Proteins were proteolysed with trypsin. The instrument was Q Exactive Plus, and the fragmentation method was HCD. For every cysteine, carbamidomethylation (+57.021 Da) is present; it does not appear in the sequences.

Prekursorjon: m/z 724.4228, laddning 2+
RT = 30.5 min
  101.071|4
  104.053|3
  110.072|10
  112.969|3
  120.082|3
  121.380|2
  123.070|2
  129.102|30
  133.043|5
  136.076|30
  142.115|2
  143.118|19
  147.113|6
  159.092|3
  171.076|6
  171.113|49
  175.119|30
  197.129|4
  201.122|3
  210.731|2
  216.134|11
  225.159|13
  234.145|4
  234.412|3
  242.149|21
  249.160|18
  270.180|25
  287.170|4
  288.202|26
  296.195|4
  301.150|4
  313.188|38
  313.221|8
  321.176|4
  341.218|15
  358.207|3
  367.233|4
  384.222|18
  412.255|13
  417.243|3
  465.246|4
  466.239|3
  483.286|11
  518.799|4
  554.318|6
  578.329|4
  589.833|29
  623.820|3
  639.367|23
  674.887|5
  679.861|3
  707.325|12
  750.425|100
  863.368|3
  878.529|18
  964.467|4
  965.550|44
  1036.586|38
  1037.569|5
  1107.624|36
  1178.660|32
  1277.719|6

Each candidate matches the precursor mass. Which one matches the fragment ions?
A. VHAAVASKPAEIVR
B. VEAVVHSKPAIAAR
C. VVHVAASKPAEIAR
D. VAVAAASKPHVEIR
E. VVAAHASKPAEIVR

D. The number of matched b and y ions is 2 for A, 2 for B, 2 for C, 19 for D and 8 for E.

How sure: 0.99
Annotation:
y1	175.119
y2	288.202
y3	417.243
y6	750.425
y8	965.550
y9	1036.586
y9^2	518.799
y10	1107.624
y10^2	554.318
y11	1178.660
y11^2	589.833
y12	1277.719
y12^2	639.367
y13^2	674.887
b2	171.113
b3	270.180
b4	341.218
b5	412.255
b6	483.286
a2	143.118
a4	313.221
int SK	216.134
int AVA	242.149
int ASK	287.170
int AAAS	301.150
int SKP	313.188
int AASK	358.207
int ASKP	384.222
imm H	110.072